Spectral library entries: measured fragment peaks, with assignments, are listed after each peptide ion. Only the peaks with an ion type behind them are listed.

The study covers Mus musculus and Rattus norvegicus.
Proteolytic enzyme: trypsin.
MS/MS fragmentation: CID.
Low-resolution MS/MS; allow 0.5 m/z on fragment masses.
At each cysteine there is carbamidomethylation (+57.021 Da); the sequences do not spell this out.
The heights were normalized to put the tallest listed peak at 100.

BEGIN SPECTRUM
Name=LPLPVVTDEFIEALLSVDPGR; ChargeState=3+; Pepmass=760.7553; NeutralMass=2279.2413
Ion m/z, Intensity (%), annotation
329.12, 64, y3+
444.18, 26, y4+
543.20, 42, y5+
544.22, 8, y5+ iso1
612.60, 21, b11++
619.46, 6, b6+
630.32, 81, y6+
631.28, 11, y6+ iso1
677.29, 41, b12++
713.00, 100, b13++
720.57, 9, b7+
721.47, 5, b7+ iso1
769.53, 76, b14++
826.09, 62, b15++
838.48, 5, y8-H2O+
860.63, 39, b16-H2O++
869.68, 64, b16++
910.19, 94, b17-H2O++
979.03, 5, y18++
1111.61, 15, b10+
1112.51, 10, b10+ iso1
1224.74, 8, b11+
1424.71, 7, b13+
1425.68, 5, b13+ iso1
END SPECTRUM
Certainty: 0.99

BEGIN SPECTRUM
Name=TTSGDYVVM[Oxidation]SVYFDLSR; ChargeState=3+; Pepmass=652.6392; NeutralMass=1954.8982
Ion m/z, Intensity (%), annotation
375.24, 11, y3+
485.74, 15, b9++
490.31, 13, y4+
491.15, 5, y4+ iso1
520.32, 22, b10-H2O++
567.28, 11, y9++
569.82, 48, b11-H2O++
616.97, 15, y10++
620.39, 10, y5-NH3+
625.23, 14, b6+
724.43, 15, b7+
725.45, 6, b7+ iso1
733.77, 8, b13++
800.40, 100, y6+
801.35, 31, y6+ iso1
823.39, 10, b8+
868.43, 9, y15-H2O++
877.69, 9, y15++
970.50, 6, b9+
986.63, 6, y8+
1057.51, 7, b10+
END SPECTRUM
Certainty: 0.99

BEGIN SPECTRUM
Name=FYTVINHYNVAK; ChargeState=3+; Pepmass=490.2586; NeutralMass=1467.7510
Ion m/z, Intensity (%), annotation
283.08, 17, a2+
311.04, 7, b2+
366.31, 2, y6++
412.24, 2, b3+
423.34, 3, y7++
529.38, 10, y9++
571.03, 10, y10-H2O++
579.92, 100, y10++
594.46, 3, y5+
652.50, 17, y11-H2O++
661.47, 14, y11++
END SPECTRUM
Certainty: 0.99

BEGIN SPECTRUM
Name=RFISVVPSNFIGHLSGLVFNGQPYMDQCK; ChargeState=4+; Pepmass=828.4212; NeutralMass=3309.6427
Ion m/z, Intensity (%), annotation
471.33, 17, y7++
550.23, 6, y4+
603.47, 2, b5+
681.33, 7, y5+
702.43, 7, b6+
748.39, 13, b21+++
784.80, 12, b14++
856.67, 5, b16++
913.21, 43, b17++
941.41, 61, y7+
942.40, 23, y7+ iso1
962.76, 100, b18++
1036.30, 35, b19++
1051.44, 4, y8-H2O+
1069.34, 3, y8+
1186.05, 20, b22++
END SPECTRUM
Certainty: 0.99

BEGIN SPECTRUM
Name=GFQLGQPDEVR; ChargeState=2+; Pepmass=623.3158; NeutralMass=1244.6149
Ion m/z, Intensity (%), annotation
274.14, 17, y2+
333.12, 26, b3+
403.21, 27, y3+
418.24, 6, a4+
446.31, 17, b4+
475.30, 7, a5+
486.26, 8, b5-NH3+
503.33, 16, b5+
521.28, 17, y9++
631.34, 13, b6+
743.39, 31, y6+
783.44, 6, y7-NH3+
800.40, 100, y7+
801.40, 10, y7+ iso1
913.49, 33, y8+
END SPECTRUM
Certainty: 0.99